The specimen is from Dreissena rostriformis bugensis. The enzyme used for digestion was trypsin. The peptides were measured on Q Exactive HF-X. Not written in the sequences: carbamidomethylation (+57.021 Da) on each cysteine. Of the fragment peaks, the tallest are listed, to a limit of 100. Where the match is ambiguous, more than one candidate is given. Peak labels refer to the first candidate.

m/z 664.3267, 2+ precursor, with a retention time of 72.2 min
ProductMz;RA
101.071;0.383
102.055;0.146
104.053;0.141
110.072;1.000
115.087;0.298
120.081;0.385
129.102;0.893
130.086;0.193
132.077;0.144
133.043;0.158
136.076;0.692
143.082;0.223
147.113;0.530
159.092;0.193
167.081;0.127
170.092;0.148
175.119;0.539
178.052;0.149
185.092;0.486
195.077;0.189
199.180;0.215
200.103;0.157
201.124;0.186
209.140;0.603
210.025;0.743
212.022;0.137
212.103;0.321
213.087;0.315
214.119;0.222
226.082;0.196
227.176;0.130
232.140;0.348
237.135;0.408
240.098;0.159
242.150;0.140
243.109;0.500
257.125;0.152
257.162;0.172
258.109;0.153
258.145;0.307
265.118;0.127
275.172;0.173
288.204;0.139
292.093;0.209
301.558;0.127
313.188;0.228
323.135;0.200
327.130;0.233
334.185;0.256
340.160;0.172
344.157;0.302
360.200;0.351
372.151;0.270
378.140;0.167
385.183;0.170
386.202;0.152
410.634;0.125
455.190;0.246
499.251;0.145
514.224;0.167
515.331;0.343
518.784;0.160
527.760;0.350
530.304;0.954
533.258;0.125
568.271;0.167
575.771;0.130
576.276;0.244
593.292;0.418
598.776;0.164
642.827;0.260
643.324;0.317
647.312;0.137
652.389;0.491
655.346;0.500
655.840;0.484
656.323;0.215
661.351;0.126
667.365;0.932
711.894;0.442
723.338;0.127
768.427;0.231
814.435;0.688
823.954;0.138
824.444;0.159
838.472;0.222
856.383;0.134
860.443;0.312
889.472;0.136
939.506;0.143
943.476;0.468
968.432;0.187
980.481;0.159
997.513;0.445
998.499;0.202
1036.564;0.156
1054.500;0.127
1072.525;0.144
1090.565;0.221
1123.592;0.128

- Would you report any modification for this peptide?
  Yep: carbamylation on the N-terminus.

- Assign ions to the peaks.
  y1 +R = 175.119 | y2 +G = 232.140 | y3 +Q = 360.200 | y5 +GI = 530.304 | y6 +H = 667.365 | y6^2 = 334.185 | y7 +F = 814.435 | y8 +E = 943.476 | y10^2 +NQ = 593.292 | b1 +(carb)-V = 143.082 | b2 +N = 257.125 | b3 +Q = 385.183 | b4 +E = 514.224 | y9-NH3 = 1054.500 | y9-NH3^2 = 527.760 | b2-NH3 = 240.098 | b10-H2O^2 = 568.271 | a1 = 115.087 | NQE internal = 372.151 | imm(Q) = 101.071 | imm(E) = 102.055 | imm(H) = 110.072 | imm(F) = 120.081

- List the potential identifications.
  1. (carb)-VNQEFHGIQGR 0.90

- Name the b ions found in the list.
  b1, b2, b3 and b4.

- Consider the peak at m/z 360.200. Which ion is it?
  m/z 360.200 is identified as y3, representing the last 3 residues (QGR), charge 1+.

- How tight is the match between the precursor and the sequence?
  We calculate m/z 664.3287, so the error is -3.0 ppm.